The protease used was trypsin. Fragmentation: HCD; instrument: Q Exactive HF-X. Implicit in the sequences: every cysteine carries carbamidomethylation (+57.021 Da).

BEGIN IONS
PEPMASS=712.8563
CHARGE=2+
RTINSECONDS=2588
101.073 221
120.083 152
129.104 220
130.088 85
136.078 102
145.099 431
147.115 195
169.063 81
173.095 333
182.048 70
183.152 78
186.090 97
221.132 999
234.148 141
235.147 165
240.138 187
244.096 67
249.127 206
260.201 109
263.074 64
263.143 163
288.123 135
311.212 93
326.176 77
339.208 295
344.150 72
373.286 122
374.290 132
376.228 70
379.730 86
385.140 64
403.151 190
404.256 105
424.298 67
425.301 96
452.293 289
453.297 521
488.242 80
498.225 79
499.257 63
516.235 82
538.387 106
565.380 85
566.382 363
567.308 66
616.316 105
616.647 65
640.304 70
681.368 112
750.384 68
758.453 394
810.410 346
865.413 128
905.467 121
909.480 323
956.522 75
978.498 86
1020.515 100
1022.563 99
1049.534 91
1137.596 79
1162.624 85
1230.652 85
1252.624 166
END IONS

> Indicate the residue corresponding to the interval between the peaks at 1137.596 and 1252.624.
Difference 115.028, in line with aspartate (D) (residue mass 115.027).

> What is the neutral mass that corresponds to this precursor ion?
1423.698 Da, where the mass equals 2 times (m/z − 1.00728).

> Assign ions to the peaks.
147.12 = y_1, 234.15 = y_2, 404.26 = y_4, 681.37 = y_6, 810.41 = y_7, 909.48 = y_8, 1022.56 = y_9, 1137.60 = y_10, 1252.62 = y_11, 173.10 = b_2, 288.12 = b_3, 403.15 = b_4, 516.24 = b_5, 129.10 = y_1-H2O, 130.09 = y_1-NH3, 385.14 = b_4-H2O, 498.23 = b_5-H2O, 145.10 = a_2, 488.24 = a_5, 344.15 = internal DDL, 136.08 = imm Y

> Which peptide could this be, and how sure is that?
TADDLVENYGISK
Confidence in the match: confident
Other possibilities: nothing close
Apparently also in the isolation window: YVLAIDQGTTSTR, charge 2, m/z 712.88; its peaks: 263.14 = b_2, 376.23 = b_3, 750.38 = y_7, 865.41 = y_8, 978.50 = y_9, 1049.53 = y_10, 1162.62 = y_11